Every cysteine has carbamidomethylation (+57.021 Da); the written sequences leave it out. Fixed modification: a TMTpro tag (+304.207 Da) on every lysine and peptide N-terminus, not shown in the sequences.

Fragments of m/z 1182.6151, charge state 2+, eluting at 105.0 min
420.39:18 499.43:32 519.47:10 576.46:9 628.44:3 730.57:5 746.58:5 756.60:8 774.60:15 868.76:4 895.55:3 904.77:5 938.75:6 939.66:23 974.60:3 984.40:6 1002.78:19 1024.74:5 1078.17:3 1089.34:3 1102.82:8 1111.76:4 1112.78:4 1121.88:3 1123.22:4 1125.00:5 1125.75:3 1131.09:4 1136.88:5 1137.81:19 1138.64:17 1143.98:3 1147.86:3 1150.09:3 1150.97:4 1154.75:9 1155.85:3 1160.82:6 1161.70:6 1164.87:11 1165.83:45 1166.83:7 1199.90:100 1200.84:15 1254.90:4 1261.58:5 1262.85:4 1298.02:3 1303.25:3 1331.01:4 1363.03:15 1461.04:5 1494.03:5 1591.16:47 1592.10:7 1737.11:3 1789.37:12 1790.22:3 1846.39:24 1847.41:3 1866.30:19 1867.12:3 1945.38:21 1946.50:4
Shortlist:
* DVGPTPMYPPTYLEPGIGR | 99%
Explained intensity: 74%
Backbone bonds with an ion: 11 of 18
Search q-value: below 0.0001
Protein match: LIM domain-binding protein 1 (LDB1, Q86U70)
Residues: 41-59
Observed mass: 2363.216 Da
Order not fixed by the main ion series: P4-T5, P10-T11, Y12-L13, P15-R19
Peak labels:
ion	m/z
y11	1199.90
y14	1591.16
b8	1165.83
y5	499.43
y17	1846.39
y18	1945.38
b7	1002.78
a8	1137.81
b14	1866.30
b1	420.39
b5	774.60
y12	1363.03
y11 isotope	1200.84
y16	1789.37
b2	519.47
b3	576.46
y10	1102.82
b5-18	756.60
b8 isotope	1166.83
y14 isotope	1592.10
y8	904.77
b11	1461.04
y13	1494.03
a5	746.58
b9	1262.85
y18 isotope	1946.50
y17 isotope	1847.41
b13	1737.11
b14 isotope	1867.12
b8-18	1147.86
y6	628.44
y16 isotope	1790.22

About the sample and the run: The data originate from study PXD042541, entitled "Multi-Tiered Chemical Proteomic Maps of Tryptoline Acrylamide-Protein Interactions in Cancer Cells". Derived from Homo sapiens. Sample conditions: strain: Ramos; material: cells. Protease for the digest: trypsin. Fragmentation was done with CID. MS2 resolution: low (0.5 m/z tolerance).